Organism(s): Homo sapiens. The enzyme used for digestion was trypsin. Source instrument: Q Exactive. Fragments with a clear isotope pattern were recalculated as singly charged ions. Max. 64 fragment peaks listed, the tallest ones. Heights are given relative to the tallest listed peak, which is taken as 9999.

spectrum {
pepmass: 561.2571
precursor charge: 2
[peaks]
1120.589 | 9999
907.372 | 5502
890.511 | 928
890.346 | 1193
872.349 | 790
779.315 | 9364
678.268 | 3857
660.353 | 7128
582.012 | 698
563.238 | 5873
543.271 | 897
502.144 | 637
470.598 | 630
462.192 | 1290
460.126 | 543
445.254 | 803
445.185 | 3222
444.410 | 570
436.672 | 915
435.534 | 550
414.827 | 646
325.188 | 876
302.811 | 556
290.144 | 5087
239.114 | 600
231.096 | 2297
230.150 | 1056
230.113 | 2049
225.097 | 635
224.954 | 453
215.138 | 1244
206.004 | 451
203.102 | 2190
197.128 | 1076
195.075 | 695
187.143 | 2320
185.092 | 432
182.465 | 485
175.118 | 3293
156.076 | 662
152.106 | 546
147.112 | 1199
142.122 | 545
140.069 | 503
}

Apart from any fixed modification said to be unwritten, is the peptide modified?
No, there is none to report.

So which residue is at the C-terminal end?
Arginine, i.e. R.

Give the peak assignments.
175.118  y1 +R
290.144  y2 +D
462.192  y4 +GD
563.238  y5 +T
678.268  y6 +D
779.315  y7 +T
907.372  y8 +Q
215.138  b2 +LT
890.346  y8-NH3
445.185  y8-H2O^2
197.128  b2-H2O
325.188  b3-H2O
187.143  a2
230.113  internal TQ

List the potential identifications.
* LTQTDTGDDR: 0.99

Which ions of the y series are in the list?
y1, y2, y4, y5, y6, y7 and y8.

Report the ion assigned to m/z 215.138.
The signal at m/z 215.138 is annotated b2: the first 2 residues (LT), charge 1+.

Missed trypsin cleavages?
No, none.

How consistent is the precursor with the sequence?
theoretical_mz=561.2571; error=0.0 ppm.